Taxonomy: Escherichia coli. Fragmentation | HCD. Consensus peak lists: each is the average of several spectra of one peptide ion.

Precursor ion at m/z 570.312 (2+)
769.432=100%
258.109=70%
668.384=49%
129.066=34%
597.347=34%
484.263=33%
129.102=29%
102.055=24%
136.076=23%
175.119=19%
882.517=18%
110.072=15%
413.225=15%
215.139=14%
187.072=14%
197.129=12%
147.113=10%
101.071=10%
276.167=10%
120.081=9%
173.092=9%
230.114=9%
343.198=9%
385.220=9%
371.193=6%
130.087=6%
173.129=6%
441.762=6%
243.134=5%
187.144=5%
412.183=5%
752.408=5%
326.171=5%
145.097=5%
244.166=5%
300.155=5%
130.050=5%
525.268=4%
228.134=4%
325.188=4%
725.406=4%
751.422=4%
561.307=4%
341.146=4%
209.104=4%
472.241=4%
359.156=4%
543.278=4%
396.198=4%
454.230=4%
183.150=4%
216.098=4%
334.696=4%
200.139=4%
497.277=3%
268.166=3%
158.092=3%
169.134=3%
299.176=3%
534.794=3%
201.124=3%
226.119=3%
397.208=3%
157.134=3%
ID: AGEITALAHTR (very high, 99%)
Modified residues: none; Theoretical neutral mass: 1138.6095 Da; Share of listed intensity explained: 79%
Peak identities:
769.432=100% (y7)
258.109=70% (b3)
668.384=49% (y6)
129.066=34% (b2)
597.347=34% (y5)
484.263=33% (y4)
129.102=29% (?)
102.055=24% (Imm-E)
136.076=23% (?)
175.119=19% (y1)
882.517=18% (y8)
110.072=15% (Imm-H)
413.225=15% (y3)
215.139=14% (internal-IT)
187.072=14% (internal-GE)
197.129=12% (internal-IT-H2O)
147.113=10% (?)
101.071=10% (a2)
276.167=10% (y2)
120.081=9% (?)
173.092=9% (internal-TA)
230.114=9% (a3)
343.198=9% (a4)
385.220=9% (y7^2+)
371.193=6% (b4)
130.087=6% (?)
173.129=6% (?)
441.762=6% (y8^2+)
243.134=5% (internal-EI)
187.144=5% (internal-IT-CO)
412.183=5% (?)
752.408=5% (y7-NH3)
326.171=5% (?)
145.097=5% (internal-TA-CO)
244.166=5% (?)
300.155=5% (internal-GEI)
130.050=5% (?)
525.268=4% (b6-H2O)
228.134=4% (?)
325.188=4% (?)
725.406=4% (?)
751.422=4% (y7-H2O)
561.307=4% (precursor-H2O^2+)
341.146=4% (?)
209.104=4% (internal-AH)
472.241=4% (b5)
359.156=4% (?)
543.278=4% (b6)
396.198=4% (y3-NH3)
454.230=4% (b5-H2O)
183.150=4% (?)
216.098=4% (?)
334.696=4% (y6^2+)
200.139=4% (?)
497.277=3% (y9-H2O^2+)
268.166=3% (?)
158.092=3% (y1-NH3)
169.134=3% (?)
299.176=3% (y5^2+)
534.794=3% (y10^2+)
201.124=3% (?)
226.119=3% (?)
397.208=3% (?)
157.134=3% (?)